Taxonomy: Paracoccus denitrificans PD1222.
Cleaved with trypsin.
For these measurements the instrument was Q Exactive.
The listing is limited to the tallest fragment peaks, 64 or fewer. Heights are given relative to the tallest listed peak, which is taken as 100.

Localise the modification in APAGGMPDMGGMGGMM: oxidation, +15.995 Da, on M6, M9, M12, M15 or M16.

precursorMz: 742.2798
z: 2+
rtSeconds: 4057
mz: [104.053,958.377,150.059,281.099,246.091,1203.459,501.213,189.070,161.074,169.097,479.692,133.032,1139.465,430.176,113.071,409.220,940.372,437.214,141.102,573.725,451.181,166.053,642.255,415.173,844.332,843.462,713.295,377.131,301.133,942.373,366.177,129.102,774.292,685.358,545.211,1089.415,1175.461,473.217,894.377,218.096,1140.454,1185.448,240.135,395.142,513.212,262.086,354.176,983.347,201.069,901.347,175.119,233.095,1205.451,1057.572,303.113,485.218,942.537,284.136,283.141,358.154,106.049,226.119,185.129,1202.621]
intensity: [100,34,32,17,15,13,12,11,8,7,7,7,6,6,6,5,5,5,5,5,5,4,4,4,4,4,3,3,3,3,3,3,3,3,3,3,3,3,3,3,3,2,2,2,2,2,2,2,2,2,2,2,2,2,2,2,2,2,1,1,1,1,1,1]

The position is M6, as in APAGGM(+15.99)PDMGGMGGMM. Evidence: b6 at 501.213, b8 at 713.295 and y10 at 983.347. Fits M6. Does not fit M9. Placement on M6 fits b6 at 501.213, b9 at 844.332 and b11 at 958.377; placement on M12 does not. ion(s): y2 at 281.099, b11 at 958.377 and b14 at 1203.459 | fits: M6 | does not fit: M15.

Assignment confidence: 0.98
Assignments:
mz,ion
104.053,Imm-M
141.102,a2
150.059,y1
161.074,internal-MG-CO
169.097,b2
189.070,internal-MG
226.119,internal-PAG
240.135,b3
246.091,internal-MGG
262.086,internal-GGM(+15.99)
281.099,y2
283.141,internal-PAGG
303.113,internal-GGMG
354.176,b5
377.131,y4-H2O
395.142,y4
430.176,internal-PAGGM(+15.99)
437.214,b6-CH4SO
473.217,a6
501.213,b6
713.295,b8
844.332,b9
894.377,b11-CH4SO
901.347,b10
940.372,b11-H2O
958.377,b11
983.347,y10
1089.415,b12
1139.465,b14-CH4SO
1175.461,a14
1185.448,b14-H2O
1203.459,b14